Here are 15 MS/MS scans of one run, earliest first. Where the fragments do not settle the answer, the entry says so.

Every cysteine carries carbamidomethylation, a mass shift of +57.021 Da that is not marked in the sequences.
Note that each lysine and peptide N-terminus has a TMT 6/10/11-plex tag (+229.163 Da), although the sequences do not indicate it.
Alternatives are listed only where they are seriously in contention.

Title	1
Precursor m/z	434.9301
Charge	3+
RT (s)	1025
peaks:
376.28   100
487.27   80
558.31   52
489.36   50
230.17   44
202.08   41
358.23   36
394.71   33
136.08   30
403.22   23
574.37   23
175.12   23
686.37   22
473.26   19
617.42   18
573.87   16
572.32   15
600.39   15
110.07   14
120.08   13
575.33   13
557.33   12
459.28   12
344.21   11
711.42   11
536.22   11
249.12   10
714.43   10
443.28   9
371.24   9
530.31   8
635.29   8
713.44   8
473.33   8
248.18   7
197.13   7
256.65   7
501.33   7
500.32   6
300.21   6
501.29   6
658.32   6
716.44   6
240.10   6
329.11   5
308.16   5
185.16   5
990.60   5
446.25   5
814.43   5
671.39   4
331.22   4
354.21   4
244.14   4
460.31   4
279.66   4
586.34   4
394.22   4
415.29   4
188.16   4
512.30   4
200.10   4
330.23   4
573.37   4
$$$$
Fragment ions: 376.28 y1, 489.36 y2, 617.42 y3, 358.23 b1, 487.27 b2, 558.31 b3, 686.37 b4, 814.43 b5, 600.39 y3-NH3, 330.23 a1, 459.28 a2, 530.31 a3, 200.10 int AQ, 230.17 tag ion
Possible sequences: {"QEAQQLK": 0.95}
Elemental formula: C51[13C]8H101N13[15N]2O17

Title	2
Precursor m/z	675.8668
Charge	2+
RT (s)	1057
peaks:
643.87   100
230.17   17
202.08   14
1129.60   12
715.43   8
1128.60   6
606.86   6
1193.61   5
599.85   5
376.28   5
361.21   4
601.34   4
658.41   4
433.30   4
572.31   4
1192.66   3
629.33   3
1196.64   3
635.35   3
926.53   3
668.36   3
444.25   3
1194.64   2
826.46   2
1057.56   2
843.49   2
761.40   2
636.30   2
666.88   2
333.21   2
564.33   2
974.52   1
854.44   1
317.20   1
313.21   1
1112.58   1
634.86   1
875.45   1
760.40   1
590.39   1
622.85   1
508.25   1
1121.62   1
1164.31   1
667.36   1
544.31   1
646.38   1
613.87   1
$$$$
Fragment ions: 376.28 y1, 433.30 y2, 658.41 y4, 715.43 y5, 843.49 y6, 361.21 b1, 508.25 b2, 636.30 b3, 826.46 y6-NH3, 926.53 y7-CH4SO, 444.25 b2-CH4SO, 572.31 b3-CH4SO, 629.33 b4-CH4SO, 854.44 b6-CH4SO, 333.21 a1, 643.87 precursor-CH4SO++, 667.36 precursor-NH3++, 230.17 tag ion
Possible sequences: {"MM[Oxidation]QGPQGK": 0.65, "M[Oxidation]MQGPQGK": 0.25}

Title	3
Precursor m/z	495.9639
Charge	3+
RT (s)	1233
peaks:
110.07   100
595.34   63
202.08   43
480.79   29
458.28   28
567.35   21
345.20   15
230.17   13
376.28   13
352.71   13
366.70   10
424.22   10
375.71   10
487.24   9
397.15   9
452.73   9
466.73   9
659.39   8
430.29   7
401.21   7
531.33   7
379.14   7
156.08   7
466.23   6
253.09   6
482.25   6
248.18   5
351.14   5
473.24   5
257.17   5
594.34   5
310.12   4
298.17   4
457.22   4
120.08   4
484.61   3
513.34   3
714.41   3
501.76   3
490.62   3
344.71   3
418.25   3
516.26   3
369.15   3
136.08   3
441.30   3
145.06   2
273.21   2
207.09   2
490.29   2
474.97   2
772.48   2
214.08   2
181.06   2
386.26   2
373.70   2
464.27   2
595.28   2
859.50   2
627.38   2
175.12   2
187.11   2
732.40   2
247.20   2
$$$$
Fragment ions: 376.28 y1, 513.34 y2, 257.17 y2++, 627.38 y3, 714.41 y4, 418.25 b2, 531.33 b3, 659.39 b4, 772.48 b5, 490.29 precursor-NH3+++, 110.07 imm. H, 230.17 tag ion, 490.62 precursor-NH3+++ iso1
Possible sequences: {"TSLQLSNHK": 0.90}
Elemental formula: C59[13C]8H114N16[15N]2O19

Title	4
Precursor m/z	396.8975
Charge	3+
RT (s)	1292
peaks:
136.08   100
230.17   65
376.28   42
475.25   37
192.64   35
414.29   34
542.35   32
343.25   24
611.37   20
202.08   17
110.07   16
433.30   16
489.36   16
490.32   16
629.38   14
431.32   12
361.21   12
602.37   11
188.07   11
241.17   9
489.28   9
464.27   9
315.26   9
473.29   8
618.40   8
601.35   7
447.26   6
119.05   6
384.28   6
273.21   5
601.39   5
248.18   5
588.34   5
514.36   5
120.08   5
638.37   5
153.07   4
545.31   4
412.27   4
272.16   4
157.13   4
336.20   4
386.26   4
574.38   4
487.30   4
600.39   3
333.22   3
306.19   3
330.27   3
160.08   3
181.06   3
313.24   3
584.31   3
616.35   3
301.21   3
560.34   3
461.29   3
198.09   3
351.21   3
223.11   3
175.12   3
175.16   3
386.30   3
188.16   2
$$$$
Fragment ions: none made
Possible sequences: unknown

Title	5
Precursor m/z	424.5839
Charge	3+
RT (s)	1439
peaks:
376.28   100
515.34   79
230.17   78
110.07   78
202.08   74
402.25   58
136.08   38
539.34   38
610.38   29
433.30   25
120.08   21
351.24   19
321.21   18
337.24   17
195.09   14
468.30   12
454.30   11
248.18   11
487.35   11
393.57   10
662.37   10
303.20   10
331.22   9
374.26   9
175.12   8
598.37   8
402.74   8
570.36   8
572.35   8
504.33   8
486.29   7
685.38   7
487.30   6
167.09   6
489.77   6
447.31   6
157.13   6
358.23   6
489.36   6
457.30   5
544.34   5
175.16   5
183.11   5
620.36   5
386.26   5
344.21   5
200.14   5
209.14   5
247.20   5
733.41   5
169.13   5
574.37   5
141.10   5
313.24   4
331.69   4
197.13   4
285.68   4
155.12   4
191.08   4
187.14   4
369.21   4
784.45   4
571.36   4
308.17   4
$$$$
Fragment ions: 376.28 y1, 539.34 y2, 610.38 y3, 331.22 b1, 402.25 b2, 515.34 b3, 662.37 b4, 733.41 b5, 598.37 b4-CH4SO, 374.26 a2, 487.35 a3, 136.08 imm. Y, 230.17 tag ion
Possible sequences: {"TAIM[Oxidation]AYK": 0.65}

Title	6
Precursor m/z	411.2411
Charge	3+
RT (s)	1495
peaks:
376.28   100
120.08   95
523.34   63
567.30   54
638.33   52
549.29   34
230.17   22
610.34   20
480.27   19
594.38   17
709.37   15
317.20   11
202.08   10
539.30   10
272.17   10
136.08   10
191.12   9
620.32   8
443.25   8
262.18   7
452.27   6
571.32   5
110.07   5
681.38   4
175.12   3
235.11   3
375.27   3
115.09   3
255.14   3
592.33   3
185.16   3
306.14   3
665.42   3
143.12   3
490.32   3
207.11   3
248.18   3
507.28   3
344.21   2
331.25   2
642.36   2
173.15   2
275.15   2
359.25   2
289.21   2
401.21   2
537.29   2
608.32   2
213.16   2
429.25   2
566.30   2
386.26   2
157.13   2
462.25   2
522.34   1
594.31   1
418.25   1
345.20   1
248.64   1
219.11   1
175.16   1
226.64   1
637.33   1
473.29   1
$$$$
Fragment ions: 376.28 y1, 523.34 y2, 262.18 y2++, 594.38 y3, 665.42 y4, 317.20 b1, 480.27 b2, 567.30 b3, 638.33 b4, 709.37 b5, 359.25 y1-NH3, 462.25 b2-H2O, 549.29 b3-H2O, 620.32 b4-H2O, 289.21 a1, 452.27 a2, 539.30 a3, 610.34 a4, 681.38 a5, 191.12 int AF-CO, 219.11 int AF, 120.08 imm. F, 136.08 imm. Y, 230.17 tag ion
Possible sequences: {"SYSAAFK": 0.90}
Elemental formula: C52[13C]8H92N10[15N]2O15

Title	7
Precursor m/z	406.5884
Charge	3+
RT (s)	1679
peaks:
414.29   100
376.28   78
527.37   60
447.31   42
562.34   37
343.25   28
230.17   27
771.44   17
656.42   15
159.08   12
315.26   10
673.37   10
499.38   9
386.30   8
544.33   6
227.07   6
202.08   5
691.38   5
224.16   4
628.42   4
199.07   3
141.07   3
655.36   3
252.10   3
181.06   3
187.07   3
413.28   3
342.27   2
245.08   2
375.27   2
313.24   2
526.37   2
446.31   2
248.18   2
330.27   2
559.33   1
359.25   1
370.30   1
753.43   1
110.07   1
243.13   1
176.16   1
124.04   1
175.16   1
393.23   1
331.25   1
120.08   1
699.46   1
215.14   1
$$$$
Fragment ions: 376.28 y1, 447.31 y2, 224.16 y2++, 562.34 y3, 691.38 y4, 343.25 b1, 414.29 b2, 527.37 b3, 656.42 b4, 771.44 b5, 359.25 y1-NH3, 544.33 y3-H2O, 673.37 y4-H2O, 753.43 b5-H2O, 315.26 a1, 386.30 a2, 499.38 a3, 628.42 a4, 159.08 int DA-CO, 187.07 int DA, 215.14 int LE-CO, 227.07 int ED-H2O, 243.13 int LE, 245.08 int ED, 230.17 tag ion
Possible sequences: {"IALEDAK": 0.90}
Elemental formula: C49[13C]8H98N10[15N]2O16

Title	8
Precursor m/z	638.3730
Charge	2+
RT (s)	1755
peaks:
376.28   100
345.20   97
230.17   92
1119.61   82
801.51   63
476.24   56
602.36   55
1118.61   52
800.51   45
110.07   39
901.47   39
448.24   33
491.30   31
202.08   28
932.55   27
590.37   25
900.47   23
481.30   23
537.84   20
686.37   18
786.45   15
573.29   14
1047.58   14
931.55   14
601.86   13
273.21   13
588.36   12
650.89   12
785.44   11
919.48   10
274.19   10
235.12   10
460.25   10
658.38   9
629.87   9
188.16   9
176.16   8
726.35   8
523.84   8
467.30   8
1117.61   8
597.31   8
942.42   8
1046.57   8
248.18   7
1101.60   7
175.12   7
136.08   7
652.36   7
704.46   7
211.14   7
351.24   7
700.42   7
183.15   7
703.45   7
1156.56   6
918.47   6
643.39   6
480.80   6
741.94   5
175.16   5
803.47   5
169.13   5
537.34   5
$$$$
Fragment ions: 376.28 y1, 491.30 y2, 590.37 y3, 703.45 y4, 800.51 y5, 931.55 y6, 345.20 b1, 476.24 b2, 573.29 b3, 686.37 b4, 785.44 b5, 900.47 b6, 448.24 a2, 658.38 a4, 230.17 tag ion
Possible sequences: {"DMPIVDK": 0.95}
Elemental formula: C51[13C]8H100N10[15N]2O16S

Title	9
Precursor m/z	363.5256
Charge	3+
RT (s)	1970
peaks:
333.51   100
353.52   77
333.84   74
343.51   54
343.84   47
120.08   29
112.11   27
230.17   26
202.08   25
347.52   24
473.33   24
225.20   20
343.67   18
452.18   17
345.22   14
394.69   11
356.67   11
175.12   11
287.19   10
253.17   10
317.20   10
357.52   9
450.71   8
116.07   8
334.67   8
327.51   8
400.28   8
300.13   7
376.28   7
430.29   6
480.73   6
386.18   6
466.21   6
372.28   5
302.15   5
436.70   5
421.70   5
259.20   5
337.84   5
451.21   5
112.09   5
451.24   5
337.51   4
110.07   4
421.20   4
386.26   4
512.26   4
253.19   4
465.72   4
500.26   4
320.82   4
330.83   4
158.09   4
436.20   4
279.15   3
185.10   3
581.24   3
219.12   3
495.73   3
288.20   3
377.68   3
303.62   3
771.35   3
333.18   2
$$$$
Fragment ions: none made
Possible sequences: unassigned

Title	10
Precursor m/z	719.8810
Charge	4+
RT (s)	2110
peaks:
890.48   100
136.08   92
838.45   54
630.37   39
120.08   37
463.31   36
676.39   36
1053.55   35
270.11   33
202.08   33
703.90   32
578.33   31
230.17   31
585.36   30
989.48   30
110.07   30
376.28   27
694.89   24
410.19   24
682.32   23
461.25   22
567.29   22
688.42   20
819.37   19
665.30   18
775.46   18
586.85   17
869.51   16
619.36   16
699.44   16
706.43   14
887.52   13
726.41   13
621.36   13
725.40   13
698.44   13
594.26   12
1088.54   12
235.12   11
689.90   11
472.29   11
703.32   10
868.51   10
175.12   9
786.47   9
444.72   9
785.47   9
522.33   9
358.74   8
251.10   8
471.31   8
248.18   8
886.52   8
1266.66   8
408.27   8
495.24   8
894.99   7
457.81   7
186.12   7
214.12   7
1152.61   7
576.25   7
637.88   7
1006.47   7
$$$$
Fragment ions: 175.12 y1, 567.29 y5, 682.32 y6, 819.37 y7, 410.19 y7++, 989.48 y9, 495.24 y9++, 1088.54 y10, 358.74 b2++, 408.27 b3++, 457.81 b4++, 522.33 b5++, 586.85 b6++, 630.37 b7++, 703.90 b8++, 838.45 b11++, 894.99 b12++, 699.44 b2-NH3, 578.33 b6-NH3++, 621.36 b7-H2O++, 694.89 b8-H2O++, 270.11 int PGD, 110.07 imm. H, 120.08 imm. F, 230.17 tag ion
Possible sequences: {"KEVVEESFPGDIVGLHDTGSFR": 0.90}
Elemental formula: C123[13C]8H204N30[15N]2O40

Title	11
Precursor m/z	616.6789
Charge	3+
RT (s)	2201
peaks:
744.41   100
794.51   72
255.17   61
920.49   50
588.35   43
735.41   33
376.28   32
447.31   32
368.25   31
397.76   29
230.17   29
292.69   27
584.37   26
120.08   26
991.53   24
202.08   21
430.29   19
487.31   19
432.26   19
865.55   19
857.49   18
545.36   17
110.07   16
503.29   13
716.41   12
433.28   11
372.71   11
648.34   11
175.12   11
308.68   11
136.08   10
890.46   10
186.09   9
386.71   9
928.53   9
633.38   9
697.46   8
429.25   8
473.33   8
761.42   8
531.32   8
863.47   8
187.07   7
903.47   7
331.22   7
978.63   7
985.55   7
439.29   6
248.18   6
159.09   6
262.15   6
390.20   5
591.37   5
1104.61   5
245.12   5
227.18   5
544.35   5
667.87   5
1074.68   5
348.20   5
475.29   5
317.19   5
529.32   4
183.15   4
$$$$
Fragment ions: 175.12 y1, 262.15 y2, 432.26 y4, 531.32 y5, 588.35 y6, 735.41 y7, 863.47 y8, 920.49 y9, 991.53 y10, 1104.61 y11, 331.22 b1, 430.29 b2, 487.31 b3, 744.41 b5, 857.49 b6, 928.53 b7, 985.55 b8, 245.12 y2-NH3, 903.47 y9-NH3, 716.41 a5, 120.08 imm. F, 230.17 tag ion
Possible sequences: {"TVGEQLAGQFGVGLSR": 0.99}
Elemental formula: C78[13C]4H135N22[15N]O25

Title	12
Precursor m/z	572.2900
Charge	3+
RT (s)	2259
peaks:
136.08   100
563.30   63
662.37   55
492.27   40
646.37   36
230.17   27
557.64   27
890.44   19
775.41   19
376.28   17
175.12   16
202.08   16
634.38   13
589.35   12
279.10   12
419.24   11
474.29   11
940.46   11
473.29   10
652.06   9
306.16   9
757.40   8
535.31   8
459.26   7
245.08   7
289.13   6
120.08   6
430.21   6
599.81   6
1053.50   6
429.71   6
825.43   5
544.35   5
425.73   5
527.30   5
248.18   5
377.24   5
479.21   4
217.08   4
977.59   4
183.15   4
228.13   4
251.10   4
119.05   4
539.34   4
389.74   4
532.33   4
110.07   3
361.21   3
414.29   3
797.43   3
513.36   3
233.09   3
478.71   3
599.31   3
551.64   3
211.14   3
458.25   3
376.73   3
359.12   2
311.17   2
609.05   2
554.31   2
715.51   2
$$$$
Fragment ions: 175.12 y1, 306.16 y2, 419.24 y3, 532.33 y4, 589.35 y5, 646.37 y6, 775.41 y7, 890.44 y8, 1053.50 y9, 377.24 b1, 492.27 b2, 563.30 b3, 662.37 b4, 825.43 b5, 940.46 b6, 289.13 y2-NH3, 757.40 y7-H2O, 535.31 a3, 634.38 a4, 797.43 a5, 217.08 int DE-CO, 228.13 int GGL, 245.08 int DE, 251.10 int YD-CO, 279.10 int YD, 359.12 int DEGG, 120.08 imm. F, 136.08 imm. Y, 230.17 tag ion
Possible sequences: {"FDAVYDEGGLIMR": 0.90}
Elemental formula: C74[13C]4H120N17[15N]O23S

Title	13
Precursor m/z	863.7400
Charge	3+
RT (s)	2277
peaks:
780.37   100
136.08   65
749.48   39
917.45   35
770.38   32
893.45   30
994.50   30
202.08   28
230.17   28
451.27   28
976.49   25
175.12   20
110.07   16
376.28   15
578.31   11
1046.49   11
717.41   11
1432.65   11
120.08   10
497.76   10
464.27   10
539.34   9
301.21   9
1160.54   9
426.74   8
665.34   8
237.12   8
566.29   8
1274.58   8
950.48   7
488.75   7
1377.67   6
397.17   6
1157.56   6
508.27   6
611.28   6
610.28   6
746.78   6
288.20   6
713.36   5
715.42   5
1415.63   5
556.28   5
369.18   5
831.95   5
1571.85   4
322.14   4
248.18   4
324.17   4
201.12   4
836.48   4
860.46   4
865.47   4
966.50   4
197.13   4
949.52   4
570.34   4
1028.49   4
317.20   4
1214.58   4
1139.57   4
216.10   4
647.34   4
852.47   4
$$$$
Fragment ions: 175.12 y1, 288.20 y2, 451.27 y3, 566.29 y4, 713.36 y5, 770.38 y6, 917.45 y7, 1046.49 y8, 1160.54 y9, 1274.58 y10, 1432.65 y12, 301.21 b1, 464.27 b2, 578.31 b3, 665.34 b4, 780.37 b5, 893.45 b6, 994.50 b7, 1157.56 b8, 1214.58 b9, 1028.49 y8-H2O, 1415.63 y12-NH3, 647.34 b4-H2O, 976.49 b7-H2O, 966.50 a7, 216.10 int TN, 322.14 int TYG, 120.08 imm. F, 136.08 imm. Y, 230.17 tag ion
Possible sequences: {"AYNSDITYGTNNEFGFDYLR": 0.99}
Elemental formula: C114[13C]4H166N27[15N]O38

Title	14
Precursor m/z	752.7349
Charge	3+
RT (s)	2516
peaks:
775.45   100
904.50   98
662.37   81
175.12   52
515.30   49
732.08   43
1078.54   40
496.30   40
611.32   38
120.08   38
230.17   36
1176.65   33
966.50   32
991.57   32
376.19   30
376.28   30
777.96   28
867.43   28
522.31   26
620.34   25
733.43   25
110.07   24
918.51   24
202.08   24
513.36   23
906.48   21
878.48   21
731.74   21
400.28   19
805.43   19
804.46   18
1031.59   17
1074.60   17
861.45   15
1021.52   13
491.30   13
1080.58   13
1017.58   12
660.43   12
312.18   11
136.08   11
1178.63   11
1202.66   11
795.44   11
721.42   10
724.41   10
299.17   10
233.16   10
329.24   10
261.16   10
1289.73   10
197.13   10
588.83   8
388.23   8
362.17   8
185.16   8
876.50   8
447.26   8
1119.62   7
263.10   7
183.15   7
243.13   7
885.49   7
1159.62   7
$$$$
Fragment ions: 175.12 y1, 312.18 y2, 522.31 y4, 867.43 y7, 966.50 y8, 400.28 b2, 513.36 b3, 660.43 b4, 775.45 b5, 1021.52 b7, 1078.54 b8, 376.19 int LFD, 110.07 imm. H, 120.08 imm. F, 230.17 tag ion
Possible sequences: {"AVLFDMDGVIVDTEPLHR": 0.98}
Elemental formula: C98[13C]4H163N24[15N]O30S

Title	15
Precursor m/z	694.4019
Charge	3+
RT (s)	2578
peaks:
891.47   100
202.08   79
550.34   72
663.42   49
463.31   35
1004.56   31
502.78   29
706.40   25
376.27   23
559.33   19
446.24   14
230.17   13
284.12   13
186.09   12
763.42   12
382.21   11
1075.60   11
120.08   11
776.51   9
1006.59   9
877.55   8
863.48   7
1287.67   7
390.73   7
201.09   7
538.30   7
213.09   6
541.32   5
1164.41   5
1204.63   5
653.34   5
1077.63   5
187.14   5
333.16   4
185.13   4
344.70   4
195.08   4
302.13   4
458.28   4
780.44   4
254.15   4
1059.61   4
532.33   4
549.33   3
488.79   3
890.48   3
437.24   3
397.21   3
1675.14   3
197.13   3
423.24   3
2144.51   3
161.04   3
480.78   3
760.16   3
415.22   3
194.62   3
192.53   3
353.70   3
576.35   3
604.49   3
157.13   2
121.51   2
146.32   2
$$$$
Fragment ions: 376.27 y1, 463.31 y2, 550.34 y3, 663.42 y4, 776.51 y5, 877.55 y6, 1006.59 y7, 1077.63 y8, 458.28 b2, 559.33 b3, 706.40 b4, 763.42 b5, 891.47 b6, 1004.56 b7, 1075.60 b8, 1204.63 b9, 532.33 y3-H2O, 541.32 b3-H2O, 1287.67 b10-H2O, 863.48 a6, 157.13 int IA-CO, 185.13 int IA, 186.09 int GQ, 201.09 int AE, 284.12 int AET-H2O, 302.13 int AET, 333.16 int FGQ, 415.22 int IAET, 446.24 int FGQI, 120.08 imm. F, 230.17 tag ion
Possible sequences: {"DLTFGQIAETLLSSK": 0.99}
Elemental formula: C88[13C]8H159N19[15N]2O29

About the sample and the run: The sample was taken from Chryseobacterium sp. P567. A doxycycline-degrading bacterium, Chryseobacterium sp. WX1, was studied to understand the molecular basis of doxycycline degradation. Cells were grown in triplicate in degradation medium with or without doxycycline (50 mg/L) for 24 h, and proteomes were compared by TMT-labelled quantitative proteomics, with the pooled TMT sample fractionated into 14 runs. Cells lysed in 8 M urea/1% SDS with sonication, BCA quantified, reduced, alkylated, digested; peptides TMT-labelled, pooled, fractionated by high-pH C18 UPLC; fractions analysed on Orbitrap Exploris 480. Sample conditions: strain: WX1; material: cells; time: 24 h; medium: doxycycline degradation medium. The enzyme used for digestion was trypsin. Spectra were acquired by HCD fragmentation; the instrument was Orbitrap Exploris 480.